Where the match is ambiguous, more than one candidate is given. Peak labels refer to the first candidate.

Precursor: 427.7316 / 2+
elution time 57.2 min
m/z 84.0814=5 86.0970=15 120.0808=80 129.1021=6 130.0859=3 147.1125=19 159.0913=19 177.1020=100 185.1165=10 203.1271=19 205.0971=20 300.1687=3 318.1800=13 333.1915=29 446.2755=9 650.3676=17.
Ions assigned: {"y_1 +K": 147.1125, "y_2 +W": 333.1915, "y_3 +L": 446.2755, "y_5 +GF": 650.3676, "b_2 +GF": 205.0971, "y_1-H2O": 129.1021, "y_1-NH3": 130.0859, "a_2": 177.1020, "int(LW)": 300.1687, "int(GFL)": 318.1800, "immonium K-NH3": 84.0814, "immonium L/I": 86.0970, "immonium F": 120.0808, "immonium W": 159.0913}
ID: GFGFLWK - 98%
Mods: none; Theoretical neutral mass: 853.4487 Da; Mass error: -0.0 ppm; Explained intensity: 92%; Cleavages seen: 4 of 6; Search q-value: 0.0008; Source protein: Ribosome quality control complex subunit 2 (RQC2, Q12532); Residues: 700-706; Taxon: Saccharomyces cerevisiae; Termini: one end was not made by the enzyme; Residues whose order the peaks leave open: G1-F2, G3-F4

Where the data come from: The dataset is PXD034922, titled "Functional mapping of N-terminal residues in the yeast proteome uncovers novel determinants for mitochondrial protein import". The analysed material came from Saccharomyces cerevisiae. Conditions of this sample: strain: BY4741; material: cells; genotype: ARD1-protein A tagged; treatment: bait Ard1p (NatA); extract: IgG affinity purification of translating ribosomes (sel-TRAP). Digest: trypsin. Acquired on Q Exactive with HCD.